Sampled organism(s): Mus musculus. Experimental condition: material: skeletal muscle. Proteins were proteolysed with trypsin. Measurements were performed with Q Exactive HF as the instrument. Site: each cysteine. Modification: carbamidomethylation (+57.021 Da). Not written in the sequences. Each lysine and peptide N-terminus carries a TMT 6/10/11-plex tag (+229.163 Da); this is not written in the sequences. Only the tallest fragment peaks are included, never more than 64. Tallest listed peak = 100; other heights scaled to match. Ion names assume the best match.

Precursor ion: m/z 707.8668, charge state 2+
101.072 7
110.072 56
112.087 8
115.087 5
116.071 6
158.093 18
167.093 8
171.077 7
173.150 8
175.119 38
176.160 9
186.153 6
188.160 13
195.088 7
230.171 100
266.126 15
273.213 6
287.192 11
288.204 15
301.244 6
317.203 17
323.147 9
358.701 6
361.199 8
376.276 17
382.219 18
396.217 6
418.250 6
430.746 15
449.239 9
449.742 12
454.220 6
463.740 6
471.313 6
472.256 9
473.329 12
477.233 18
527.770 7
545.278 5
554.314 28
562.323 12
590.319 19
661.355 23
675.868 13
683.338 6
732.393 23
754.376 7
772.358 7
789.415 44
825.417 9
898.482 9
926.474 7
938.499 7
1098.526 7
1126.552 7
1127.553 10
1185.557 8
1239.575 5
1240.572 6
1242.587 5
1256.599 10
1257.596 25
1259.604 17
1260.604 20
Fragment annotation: {"175.119": "y1", "361.199": "y2", "683.338": "y5", "754.376": "y6", "825.417": "y7", "938.499": "y8", "1098.526": "y9", "317.203": "b1", "477.233": "b2", "590.319": "b3", "661.355": "b4", "732.393": "b5", "789.415": "b6", "926.474": "b7", "463.740": "b7^2", "527.770": "b8^2", "158.093": "y1-NH3", "449.239": "a2", "562.323": "a3", "898.482": "a7", "266.126": "internal-AGH", "323.147": "internal-GHQ", "101.072": "Imm-Q", "110.072": "Imm-H", "112.087": "Imm-R-NH3", "230.171": "tag ion"}
Top candidate: SCLAAGHQWR
Estimated confidence: almost certain
Could also be: none
Calculated mass: 1413.7138 Da
Mass error: +3.7 ppm
Matched intensity: 56%
Cleavages seen: 9 of 9
Protein: Fat storage-inducing transmembrane protein 1 (Fitm1, Q91V79)
Protein positions: 170-179
Species: Mus musculus
Neutral mass: 1413.719 Da